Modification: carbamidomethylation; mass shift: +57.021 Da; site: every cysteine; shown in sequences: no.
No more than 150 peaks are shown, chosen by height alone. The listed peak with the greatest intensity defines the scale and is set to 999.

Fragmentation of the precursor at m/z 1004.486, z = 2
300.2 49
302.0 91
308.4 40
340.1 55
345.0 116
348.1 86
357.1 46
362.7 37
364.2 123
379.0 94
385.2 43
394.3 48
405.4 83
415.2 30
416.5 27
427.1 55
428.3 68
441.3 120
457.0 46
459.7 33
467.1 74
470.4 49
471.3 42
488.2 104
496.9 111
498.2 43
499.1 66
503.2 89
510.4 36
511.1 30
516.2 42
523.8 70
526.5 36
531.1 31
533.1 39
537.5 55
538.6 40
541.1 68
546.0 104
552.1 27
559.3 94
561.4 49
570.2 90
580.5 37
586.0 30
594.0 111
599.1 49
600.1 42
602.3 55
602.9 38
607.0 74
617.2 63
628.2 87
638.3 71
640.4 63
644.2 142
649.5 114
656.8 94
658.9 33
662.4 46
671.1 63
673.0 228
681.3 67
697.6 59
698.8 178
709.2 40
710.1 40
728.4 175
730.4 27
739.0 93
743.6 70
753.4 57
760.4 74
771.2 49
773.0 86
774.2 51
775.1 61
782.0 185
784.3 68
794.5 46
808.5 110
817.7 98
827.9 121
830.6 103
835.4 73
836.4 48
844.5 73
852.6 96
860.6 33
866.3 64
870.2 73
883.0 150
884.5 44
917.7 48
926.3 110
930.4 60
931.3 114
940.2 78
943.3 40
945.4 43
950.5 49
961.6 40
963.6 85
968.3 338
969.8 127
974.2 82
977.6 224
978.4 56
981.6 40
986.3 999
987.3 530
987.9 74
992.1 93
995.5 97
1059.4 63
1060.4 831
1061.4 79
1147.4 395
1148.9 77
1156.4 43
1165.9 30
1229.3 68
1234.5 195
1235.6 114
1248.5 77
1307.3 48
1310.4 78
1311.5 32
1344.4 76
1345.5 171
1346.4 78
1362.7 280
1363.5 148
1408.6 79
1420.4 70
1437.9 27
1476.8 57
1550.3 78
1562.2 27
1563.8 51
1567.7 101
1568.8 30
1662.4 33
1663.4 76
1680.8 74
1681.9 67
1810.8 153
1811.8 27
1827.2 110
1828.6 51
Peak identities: y(3) 441.3, y(4) 570.2, y(6) 835.4, y(7) 963.6, y(8) 1060.4, y(9) 1147.4, y(10) 1234.5, y(11) 1362.7, y(13)++ 782.0, y(14)++ 817.7, y(15)++ 883.0, b(5) 533.1, b(14) 1567.7, b(15) 1680.8, y(5)-NH3 681.3, y(13)-H2O++ 773.0, y(14)-H2O++ 808.5, b(3)-H2O 357.1, b(5)-NH3 516.2, b(6)-H2O 628.2, b(9)-H2O 930.4, b(9)-NH3 931.3, b(11)-NH3 1156.4, b(16)-NH3 1810.8, prec-H2O++ 995.5, y(6) iso1 836.4, y(8) iso1 1061.4, y(10) iso1 1235.6, b(14) iso1 1568.8, b(15) iso1 1681.9, b(16)-NH3 iso1 1811.8
Peptide matches:
  ENMASLQSSPQHQELFR(+6) | high
Modifications: a heavy SILAC label on R17
Chemical formula: C78[13C]6H132N26O29S
Matched intensity: 29%
Bond coverage: 13 of 16
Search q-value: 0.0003
Protein: Very long-chain specific acyl-CoA dehydrogenase, mitochondrial (Acadvl, P50544)
Precursor neutral mass: 2006.957 Da

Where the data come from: Sample origin: Mus musculus. Sample conditions: strain: TtT/GF; material: cultured cells; silac mix: vehicle (light) and SB431542 TGFβ receptor I inhibitor (heavy); fraction: fraction 8. The proteins were cleaved with trypsin. Run on LTQ Orbitrap. Fragment masses are of low resolution, good to about 0.5 m/z.